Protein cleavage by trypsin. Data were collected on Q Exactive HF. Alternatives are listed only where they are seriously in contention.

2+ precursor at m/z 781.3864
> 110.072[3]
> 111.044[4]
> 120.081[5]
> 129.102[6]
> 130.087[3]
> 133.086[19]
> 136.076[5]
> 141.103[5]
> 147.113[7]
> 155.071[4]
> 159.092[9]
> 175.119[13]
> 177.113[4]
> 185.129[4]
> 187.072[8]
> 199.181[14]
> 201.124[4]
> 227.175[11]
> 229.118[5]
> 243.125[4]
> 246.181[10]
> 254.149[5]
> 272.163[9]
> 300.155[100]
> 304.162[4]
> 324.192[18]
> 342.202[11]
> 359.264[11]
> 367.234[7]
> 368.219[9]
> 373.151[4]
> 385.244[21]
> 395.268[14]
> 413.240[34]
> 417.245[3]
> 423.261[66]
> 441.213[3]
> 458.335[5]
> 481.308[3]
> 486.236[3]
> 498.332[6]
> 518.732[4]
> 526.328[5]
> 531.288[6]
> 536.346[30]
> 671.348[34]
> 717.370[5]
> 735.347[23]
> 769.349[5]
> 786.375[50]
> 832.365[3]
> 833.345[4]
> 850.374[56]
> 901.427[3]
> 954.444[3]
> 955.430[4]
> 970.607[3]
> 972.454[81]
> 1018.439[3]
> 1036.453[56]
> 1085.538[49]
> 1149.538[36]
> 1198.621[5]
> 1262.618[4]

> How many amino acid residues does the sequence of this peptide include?
13 residues in total.

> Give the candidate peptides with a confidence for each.
ADLILWN[Deamidated]GM[Oxidation]NLER
Confidence: almost certain
Close rivals: -

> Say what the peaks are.
159.092	imm(W)
175.119	y1
187.072	b2
272.163	a3
300.155	b3
304.162	y2
342.202	int(DLI)
385.244	a4
413.240	b4
417.245	y3
498.332	a5
518.732	y8²⁺
526.328	b5
531.288	y4
671.348	y6-CH4SO
735.347	y6
786.375	y7-CH4SO
832.365	y7-H2O
833.345	y7-NH3
850.374	y7
972.454	y8-CH4SO
1018.439	y8-H2O
1036.453	y8
1085.538	y9-CH4SO
1149.538	y9
1198.621	y10-CH4SO
1262.618	y10